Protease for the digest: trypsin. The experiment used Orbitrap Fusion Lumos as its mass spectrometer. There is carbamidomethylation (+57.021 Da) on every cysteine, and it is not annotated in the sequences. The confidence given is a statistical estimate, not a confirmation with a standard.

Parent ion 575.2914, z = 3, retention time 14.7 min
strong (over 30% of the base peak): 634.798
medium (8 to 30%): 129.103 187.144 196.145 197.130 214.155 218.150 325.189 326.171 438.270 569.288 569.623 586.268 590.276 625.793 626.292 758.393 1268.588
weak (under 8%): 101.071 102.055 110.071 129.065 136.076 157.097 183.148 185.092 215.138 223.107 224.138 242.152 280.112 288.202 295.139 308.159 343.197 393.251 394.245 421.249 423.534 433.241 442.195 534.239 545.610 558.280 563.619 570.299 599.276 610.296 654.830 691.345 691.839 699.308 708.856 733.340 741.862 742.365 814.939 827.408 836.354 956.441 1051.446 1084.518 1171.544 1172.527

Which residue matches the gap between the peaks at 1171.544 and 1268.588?
The peaks are 97.044 apart, matching proline (P) with residue mass 97.053.

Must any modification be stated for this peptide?
No reportable modification.

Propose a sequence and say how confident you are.
QITIPSQEQEHSQKA (confidence 0.99)

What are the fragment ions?
y2	218.150
y4	433.241
y5	570.299
y7	827.408
y8	956.441
y9	1084.518
y10	1171.544
y10^2	586.268
y11	1268.588
y11^2	634.798
y12^2	691.345
y13^2	741.862
b2	242.152
b3	343.197
y9-NH3^2	534.239
y11-H2O^2	625.793
y11-NH3^2	626.292
y13-NH3^2	733.340
b2-H2O	224.138
b3-H2O	325.189
b3-NH3	326.171
b4-H2O	438.270
a1	101.071
a2	214.155
prec-H2O^3	569.288
prec-NH3^3	569.623
int. PS-CO	157.097
int. PS	185.092
int. IT-CO	187.144
int. IT-H2O	197.130
int. IT	215.138
int. PSQE	442.195
imm. E	102.055
imm. H	110.071
y13^2+i	742.365

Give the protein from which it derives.
Semenogelin-1 (SEMG1, P04279), residues 329 to 343.

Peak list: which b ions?
b2 and b3.

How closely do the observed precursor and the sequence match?
By calculation the m/z is 575.2918, which means an error of -0.8 ppm.